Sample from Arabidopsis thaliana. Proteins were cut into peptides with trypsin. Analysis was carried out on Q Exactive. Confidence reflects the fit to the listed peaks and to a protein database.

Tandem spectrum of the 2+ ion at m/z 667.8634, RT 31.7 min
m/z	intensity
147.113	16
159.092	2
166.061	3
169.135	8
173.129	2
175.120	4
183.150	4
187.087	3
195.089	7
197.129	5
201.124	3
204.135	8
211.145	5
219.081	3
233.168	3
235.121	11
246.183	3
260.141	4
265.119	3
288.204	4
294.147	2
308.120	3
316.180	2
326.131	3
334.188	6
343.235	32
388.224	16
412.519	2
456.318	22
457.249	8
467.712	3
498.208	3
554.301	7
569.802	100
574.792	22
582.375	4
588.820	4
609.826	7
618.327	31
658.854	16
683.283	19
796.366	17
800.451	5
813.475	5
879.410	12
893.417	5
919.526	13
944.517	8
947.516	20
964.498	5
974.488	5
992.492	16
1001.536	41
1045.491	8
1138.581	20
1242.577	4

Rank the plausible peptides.
VPHGMLEDLPVK (confidence 99%)

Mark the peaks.
147.113 → y1
169.135 → a2
183.150 → internal LP-28
195.089 → internal HG
197.129 → b2
211.145 → internal LP
235.121 → internal PH
246.183 → y2
316.180 → b3-18
326.131 → internal HGM
334.188 → b3
343.235 → y3
456.318 → y4
569.802 → y10^2
618.327 → y11^2
658.854 → parent-18^2
813.475 → y7
879.410 → b8
944.517 → y8
964.498 → a9
974.488 → b9-18
992.492 → b9
1001.536 → y9